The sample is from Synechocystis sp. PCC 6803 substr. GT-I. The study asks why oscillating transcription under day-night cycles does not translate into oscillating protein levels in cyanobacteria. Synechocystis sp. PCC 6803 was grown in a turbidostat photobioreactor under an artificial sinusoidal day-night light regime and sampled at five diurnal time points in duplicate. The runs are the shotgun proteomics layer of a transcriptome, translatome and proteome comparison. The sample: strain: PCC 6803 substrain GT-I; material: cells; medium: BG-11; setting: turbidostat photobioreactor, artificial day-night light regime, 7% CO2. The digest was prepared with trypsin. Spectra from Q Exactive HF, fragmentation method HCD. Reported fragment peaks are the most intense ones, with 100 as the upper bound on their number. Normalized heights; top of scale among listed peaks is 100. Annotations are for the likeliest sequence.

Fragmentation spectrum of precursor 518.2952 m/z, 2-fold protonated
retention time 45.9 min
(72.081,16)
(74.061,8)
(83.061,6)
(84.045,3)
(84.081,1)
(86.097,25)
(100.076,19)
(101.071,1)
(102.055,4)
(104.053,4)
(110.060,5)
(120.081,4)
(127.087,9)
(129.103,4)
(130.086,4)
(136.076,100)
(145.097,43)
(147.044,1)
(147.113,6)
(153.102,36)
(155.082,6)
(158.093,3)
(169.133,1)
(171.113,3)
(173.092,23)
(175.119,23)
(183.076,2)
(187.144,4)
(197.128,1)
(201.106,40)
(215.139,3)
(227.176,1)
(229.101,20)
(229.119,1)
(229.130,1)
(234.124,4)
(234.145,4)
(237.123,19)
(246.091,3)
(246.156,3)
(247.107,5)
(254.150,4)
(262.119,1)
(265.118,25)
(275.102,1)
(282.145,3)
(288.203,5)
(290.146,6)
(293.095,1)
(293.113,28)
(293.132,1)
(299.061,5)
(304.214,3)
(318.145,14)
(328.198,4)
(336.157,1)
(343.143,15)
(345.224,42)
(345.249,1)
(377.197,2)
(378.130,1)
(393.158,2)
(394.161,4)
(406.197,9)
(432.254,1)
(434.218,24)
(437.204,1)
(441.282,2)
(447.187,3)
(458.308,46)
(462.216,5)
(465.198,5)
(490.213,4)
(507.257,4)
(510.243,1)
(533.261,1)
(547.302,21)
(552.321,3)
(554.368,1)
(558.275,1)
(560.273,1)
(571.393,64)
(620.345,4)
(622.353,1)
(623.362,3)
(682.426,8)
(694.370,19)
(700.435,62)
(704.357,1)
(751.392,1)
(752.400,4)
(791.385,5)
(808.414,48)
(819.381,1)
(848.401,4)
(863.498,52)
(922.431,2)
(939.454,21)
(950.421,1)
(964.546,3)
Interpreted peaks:
y1+ +R: 175.119
y2+ +L: 288.203
y3+ +G: 345.224
y4+ +L: 458.308
y5+ +L: 571.393
y6+ +E: 700.435
y7+ +Y: 863.498
y7++: 432.254
y8+ +T: 964.546
b2+ +AT: 173.092
b3+ +Y: 336.157
b4+ +E: 465.198
y1-NH3+: 158.093
y3-NH3+: 328.198
y4-NH3+: 441.282
y5-NH3+: 554.368
y6-H2O+: 682.426
b2-H2O+: 155.082
b3-H2O+: 318.145
b4-H2O+: 447.187
b5-H2O+: 560.273
a2+: 145.097
a4+: 437.204
LG internal: 171.113
LL internal: 227.176
TY-CO internal: 237.123
TY-H2O internal: 247.107
TY internal: 265.118
YE-H2O internal: 275.102
YE internal: 293.113
TYE internal: 394.161
YEL internal: 406.197
imm. T: 74.061
imm. E-H2O: 84.045
imm. L/I: 86.097
imm. E: 102.055
imm. Y: 136.076
Match: ATYELLGLR
Estimated confidence: secure
Other contenders: n/a
Theoretical neutral mass: 1034.5760 Da
Mass error: -0.2 ppm
Bonds covered: 8 of 8
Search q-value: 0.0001
Source protein: Ribosome-binding ATPase YchF (ychF, P73886)
Protein positions: 272-280
Organism: Synechocystis sp.